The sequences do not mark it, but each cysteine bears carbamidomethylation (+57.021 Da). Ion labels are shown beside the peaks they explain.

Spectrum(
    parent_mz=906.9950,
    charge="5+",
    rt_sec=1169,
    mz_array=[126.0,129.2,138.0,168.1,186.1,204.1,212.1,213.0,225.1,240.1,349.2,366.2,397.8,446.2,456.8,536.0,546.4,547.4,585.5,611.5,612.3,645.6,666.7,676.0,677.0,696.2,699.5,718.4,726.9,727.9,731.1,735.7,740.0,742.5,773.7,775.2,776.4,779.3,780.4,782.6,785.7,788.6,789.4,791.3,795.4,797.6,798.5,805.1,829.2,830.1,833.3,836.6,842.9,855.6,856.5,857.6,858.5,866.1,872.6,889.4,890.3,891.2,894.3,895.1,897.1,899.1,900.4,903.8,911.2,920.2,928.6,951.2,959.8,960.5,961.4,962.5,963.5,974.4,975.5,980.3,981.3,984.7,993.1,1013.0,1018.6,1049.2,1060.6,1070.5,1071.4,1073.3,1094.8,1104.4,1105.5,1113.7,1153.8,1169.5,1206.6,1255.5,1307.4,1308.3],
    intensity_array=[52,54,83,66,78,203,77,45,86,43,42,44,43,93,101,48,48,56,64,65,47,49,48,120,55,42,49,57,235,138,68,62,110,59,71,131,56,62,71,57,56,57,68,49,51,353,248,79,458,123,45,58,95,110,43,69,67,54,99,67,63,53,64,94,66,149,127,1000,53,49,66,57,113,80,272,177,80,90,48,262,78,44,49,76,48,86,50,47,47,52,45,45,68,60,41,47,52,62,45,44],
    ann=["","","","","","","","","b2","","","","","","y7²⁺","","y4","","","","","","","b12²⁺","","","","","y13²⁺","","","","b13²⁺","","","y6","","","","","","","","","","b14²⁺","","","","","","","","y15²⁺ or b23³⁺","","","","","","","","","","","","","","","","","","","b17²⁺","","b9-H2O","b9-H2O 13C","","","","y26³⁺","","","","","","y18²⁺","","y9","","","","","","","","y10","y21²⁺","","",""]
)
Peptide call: HSQGLRDQGNQEQDPNISN[+0.9840]GEEEEEKEPGEVGTHNDNQER (doubtful) or HSQ[+0.9840]GLRDQGNQEQDPNISNGEEEEEKEPGEVGTHNDNQER (doubtful) or HSQGLRDQ[+0.9840]GNQEQDPNISNGEEEEEKEPGEVGTHNDNQER (doubtful) or HSQGLRDQGNQEQDPN[+0.9840]ISNGEEEEEKEPGEVGTHNDNQER (doubtful)
Positional isomers that this scan does not fully resolve.

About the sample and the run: Organism(s): Homo sapiens. Protease: trypsin. Fragmentation was carried out by HCD, with Orbitrap Fusion Lumos as the instrument. Low-resolution MS/MS; allow 0.5 m/z on fragment masses.